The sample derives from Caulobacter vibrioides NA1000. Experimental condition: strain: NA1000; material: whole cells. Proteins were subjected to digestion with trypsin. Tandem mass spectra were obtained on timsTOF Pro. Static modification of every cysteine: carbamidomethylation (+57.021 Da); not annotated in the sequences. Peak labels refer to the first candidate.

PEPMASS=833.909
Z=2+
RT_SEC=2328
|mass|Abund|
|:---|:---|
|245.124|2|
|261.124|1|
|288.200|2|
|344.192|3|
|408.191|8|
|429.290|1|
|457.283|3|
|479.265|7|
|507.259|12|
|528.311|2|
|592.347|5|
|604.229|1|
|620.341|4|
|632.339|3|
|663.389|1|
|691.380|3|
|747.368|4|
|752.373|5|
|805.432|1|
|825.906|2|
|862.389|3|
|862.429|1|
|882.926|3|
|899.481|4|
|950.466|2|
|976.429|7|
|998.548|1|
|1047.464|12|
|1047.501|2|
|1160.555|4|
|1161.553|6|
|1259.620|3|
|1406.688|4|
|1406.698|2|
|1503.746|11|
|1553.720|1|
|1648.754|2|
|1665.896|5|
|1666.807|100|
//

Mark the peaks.
288.200 y2 +RL, 632.339 y5 +TQD, 747.368 y6 +D, 862.389 y7 +D, 976.429 y8 +N, 1047.464 y9 +A, 1160.555 y10 +L, 1259.620 y11 +V, 1406.688 y12 +F, 1503.746 y13 +P, 752.373 y13++, 261.124 b2 +YP, 408.191 b3 +F, 507.259 b4 +V, 620.341 b5 +L, 691.380 b6 +A, 805.432 b7 +N, 479.265 a4, 592.347 a5, 663.389 a6, 1666.807 prec, 457.283 PFVL internal, 1161.553 y10 13C

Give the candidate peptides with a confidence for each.
YPFVLANDDTQDRL (confidence 99%)

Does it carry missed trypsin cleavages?
n = 1; after R13.

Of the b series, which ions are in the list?
b2, b3, b4, b5, b6 and b7.

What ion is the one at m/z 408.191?
The peak at m/z 408.191 comes from b3, that is, the first 3 residues (YPF), charge 1+.